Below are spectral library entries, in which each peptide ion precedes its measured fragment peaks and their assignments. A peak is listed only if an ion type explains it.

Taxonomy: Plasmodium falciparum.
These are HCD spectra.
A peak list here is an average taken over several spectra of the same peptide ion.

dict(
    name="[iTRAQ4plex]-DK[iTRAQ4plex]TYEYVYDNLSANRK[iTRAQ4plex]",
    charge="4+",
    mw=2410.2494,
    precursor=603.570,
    peaks=[(136.08,209,"imm(Y)"),(145.11,69,"tag ion"),(260.14,98,"b1"),(291.22,176,"y1"),(308.19,51,"b3-18^2+"),(360.22,41,"y5^2+"),(398.73,108,"b4^2+"),(416.76,47,"y6^2+"),(463.25,606,"b5^2+"),(473.78,420,"y7^2+"),(522.78,55,"y8-17^2+"),(531.29,366,"y8^2+"),(544.33,40,"y3-17"),(544.78,510,"b6^2+"),(594.31,188,"b7^2+"),(599.07,198,"parent-18^4+"),(599.32,185,"parent-17^4+"),(612.83,999,"y9^2+"),(615.37,83,"b3-18"),(632.40,53,"y4"),(662.36,348,"y10^2+"),(702.40,69,"y5-17"),(718.05,49,"y15^3+"),(719.43,138,"y5"),(733.36,51,"b9^2+"),(743.89,135,"y11^2+"),(808.41,95,"y12^2+"),(925.49,129,"b5")]
)
Probability: 0.99

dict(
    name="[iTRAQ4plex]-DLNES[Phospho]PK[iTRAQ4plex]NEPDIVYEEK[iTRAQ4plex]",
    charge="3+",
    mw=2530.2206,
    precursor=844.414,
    peaks=[(102.06,114,"imm(E)"),(136.08,336,"imm(Y)"),(145.11,303,"tag ion"),(200.14,78,"int(LN-28)"),(213.09,123,"int(PD)"),(216.10,82,"int(NE-28)"),(226.08,100,"int(NE-18)"),(228.14,98,"int(LN)"),(244.09,165,"int(NE)"),(260.14,442,"b1"),(291.22,999,"y1"),(326.17,105,"int(PDI)"),(345.23,93,"a2"),(373.22,154,"b2"),(402.25,197,"y2-18"),(420.26,498,"y2"),(487.27,251,"b3"),(527.79,118,"b7-98^2+"),(531.29,116,"y3-18"),(549.30,280,"y3"),(584.81,144,"b8-98^2+"),(585.31,122,"b8-98^2+ M+1"),(613.34,114,"int(PK[iTRAQ4plex]NE)"),(616.31,128,"b4"),(649.34,368,"b9-98^2+"),(685.33,461,"b5-98"),(712.37,576,"y4"),(755.38,457,"b11-98^2+"),(811.43,396,"y5"),(811.76,668,"parent-98^3+"),(811.92,139,"b12-98^2+"),(825.43,82,"int(PK[iTRAQ4plex]NEPD)"),(874.97,382,"y12^2+"),(909.49,81,"y13-98^2+"),(924.52,210,"y6"),(1136.60,360,"y8")]
)
Probability: 0.99

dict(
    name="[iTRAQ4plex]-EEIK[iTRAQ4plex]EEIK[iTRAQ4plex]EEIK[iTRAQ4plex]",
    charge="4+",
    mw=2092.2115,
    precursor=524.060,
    peaks=[(145.11,509,"tag ion"),(246.16,179,"a1"),(259.09,93,"int(EE)"),(274.15,203,"b1"),(291.21,999,"y1"),(375.20,63,"a2"),(394.74,117,"b4^2+"),(402.25,92,"int(K[iTRAQ4plex]E)"),(403.19,289,"b2"),(404.30,529,"y2"),(459.26,154,"b5^2+"),(467.79,160,"y5^2+"),(477.95,76,"b8^3+"),(515.33,211,"y3-18"),(516.28,125,"b3"),(519.56,74,"parent-18^4+"),(519.81,124,"parent-17^4+"),(520.97,93,"b9^3+"),(526.65,82,"y9^3+"),(531.29,103,"int(K[iTRAQ4plex]EE)"),(533.34,163,"y3"),(563.98,126,"b10^3+"),(564.35,113,"y10^3+"),(564.68,156,"y10^3+ M+1"),(588.86,77,"y7^2+"),(607.36,98,"y11^3+"),(607.70,141,"y11^3+ M+1"),(608.02,78,"y11^3+ M+2"),(644.37,653,"y4-18"),(653.38,87,"y8^2+"),(662.38,223,"y4")]
)
Probability: 0.99

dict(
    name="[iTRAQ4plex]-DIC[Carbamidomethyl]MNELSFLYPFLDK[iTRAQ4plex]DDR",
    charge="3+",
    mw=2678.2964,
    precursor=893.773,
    peaks=[(136.08,792,"imm(Y)"),(145.11,184,"tag ion"),(175.12,539,"y1"),(183.11,111,"int(LS-18)"),(201.12,138,"int(LS)"),(207.11,119,"int(SF-28)"),(226.08,113,"int(NE-18)"),(235.11,92,"int(SF)"),(244.09,180,"int(NE)"),(260.14,331,"b1"),(290.15,646,"y2"),(339.19,86,"y4^2+"),(345.23,64,"a2"),(357.18,70,"int(NEL)"),(373.22,177,"b2"),(388.23,250,"int(DK[iTRAQ4plex])"),(503.26,142,"int(DK[iTRAQ4plex]D)"),(505.26,198,"a3"),(526.78,79,"y7^2+"),(533.25,635,"b3"),(575.31,950,"y8^2+"),(636.30,118,"a4"),(656.84,228,"y9^2+"),(664.29,445,"b4"),(677.37,599,"y4"),(778.33,568,"b5"),(860.46,235,"int(PFLDK[iTRAQ4plex]D)"),(879.38,95,"a6"),(905.48,173,"y6"),(907.38,999,"b6"),(1020.46,285,"b7"),(1052.55,71,"y7"),(1089.48,387,"b8-18"),(1107.49,173,"b8"),(1149.60,824,"y8"),(1236.55,136,"b9-18"),(1312.67,218,"y9")]
)
Probability: 0.99

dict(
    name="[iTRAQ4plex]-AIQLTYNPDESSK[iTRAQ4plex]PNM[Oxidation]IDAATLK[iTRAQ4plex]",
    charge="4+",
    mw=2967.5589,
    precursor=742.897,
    peaks=[(136.08,622,"imm(Y)"),(145.11,438,"tag ion"),(185.09,64,"int(PD-28)"),(188.15,61,"a1"),(212.10,88,"int(NP)"),(213.09,146,"int(PD)"),(216.15,135,"b1"),(278.11,75,"int(YN)"),(291.22,999,"y1"),(329.23,165,"b2"),(342.13,67,"int(PDE)"),(359.14,61,"int(PNM[Oxidation])"),(404.30,292,"y2"),(429.30,101,"a3"),(457.29,525,"b3"),(505.35,218,"y3"),(542.38,53,"a4"),(570.38,252,"b4"),(576.39,115,"y4"),(647.43,140,"y5"),(653.41,313,"b5-18"),(671.43,120,"b5"),(762.45,108,"y6"),(788.40,67,"int(PDESSK[iTRAQ4plex])"),(816.48,47,"b6-18"),(948.53,48,"b7")]
)
Probability: 0.99

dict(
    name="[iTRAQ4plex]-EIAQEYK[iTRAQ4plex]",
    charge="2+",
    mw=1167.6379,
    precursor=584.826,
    peaks=[(136.08,194,"imm(Y)"),(145.11,489,"tag ion"),(200.10,62,"int(AQ)"),(246.16,380,"a1"),(258.11,26,"int(QE)"),(274.15,793,"b1"),(291.21,999,"y1"),(313.18,24,"int(IAQ)"),(329.14,59,"int(AQE)"),(359.24,66,"a2"),(387.23,266,"b2"),(454.28,715,"y2"),(458.27,243,"b3"),(565.31,162,"y3-18"),(575.82,100,"parent-18^2+"),(687.38,26,"a5"),(693.37,67,"y4-18"),(694.35,218,"y4-17"),(711.38,159,"y4"),(715.37,120,"b5"),(782.41,413,"y5"),(878.43,23,"b6"),(895.50,202,"y6")]
)
Probability: 0.98